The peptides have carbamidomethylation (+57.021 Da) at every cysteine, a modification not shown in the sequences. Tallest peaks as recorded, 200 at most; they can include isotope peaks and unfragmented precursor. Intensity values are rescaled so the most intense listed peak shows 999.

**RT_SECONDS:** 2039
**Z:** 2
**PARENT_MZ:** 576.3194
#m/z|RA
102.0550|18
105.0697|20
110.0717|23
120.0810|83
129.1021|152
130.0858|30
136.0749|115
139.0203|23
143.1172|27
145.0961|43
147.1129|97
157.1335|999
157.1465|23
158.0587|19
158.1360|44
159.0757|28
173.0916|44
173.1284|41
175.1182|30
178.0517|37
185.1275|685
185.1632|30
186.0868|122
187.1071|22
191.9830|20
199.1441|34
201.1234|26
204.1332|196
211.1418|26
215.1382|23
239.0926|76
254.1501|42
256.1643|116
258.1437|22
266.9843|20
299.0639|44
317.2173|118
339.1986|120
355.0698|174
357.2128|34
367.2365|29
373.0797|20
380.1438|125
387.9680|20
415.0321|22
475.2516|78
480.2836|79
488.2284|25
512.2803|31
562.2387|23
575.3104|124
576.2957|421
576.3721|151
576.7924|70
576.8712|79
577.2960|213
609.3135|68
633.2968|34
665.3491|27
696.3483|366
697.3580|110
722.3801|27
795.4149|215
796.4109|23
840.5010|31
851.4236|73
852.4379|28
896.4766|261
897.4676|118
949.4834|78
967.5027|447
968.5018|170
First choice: ALATVSEYLGK
Est. probability: 99%
Mods: none
Formula: C52H86N12O17
Theoretical neutral mass: 1150.6234 Da
Mass error: +0.7 ppm
Bond coverage: 9 of 10
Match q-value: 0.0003
Organism: Bacillus subtilis
Measured neutral mass: 1150.624 Da
Assignments: 147.1129 (y1), 204.1332 (y2), 317.2173 (y3), 480.2836 (y4), 609.3135 (y5), 696.3483 (y6), 795.4149 (y7), 896.4766 (y8), 967.5027 (y9), 185.1275 (b2), 256.1643 (b3), 357.2128 (b4), 129.1021 (y1-H2O), 130.0858 (y1-NH3), 187.1071 (y2-NH3), 949.4834 (y9-H2O), 475.2516 (y9-H2O(2+)), 339.1986 (b4-H2O), 157.1335 (a2), 145.0961 (int AT-CO), 173.0916 (int AT), 173.1284 (int TV-CO), 201.1234 (int TV), 380.1438 (int SEY), 102.0550 (immonium E), 136.0749 (immonium Y), 158.1360 (a2 M+1), 697.3580 (y6 M+1), 796.4109 (y7 M+1), 968.5018 (y9 M+1)

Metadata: The sample material stems from Bacillus subtilis. The sample: strain: NCIB3610. Digestion: trypsin. The instrument in this experiment was Q Exactive.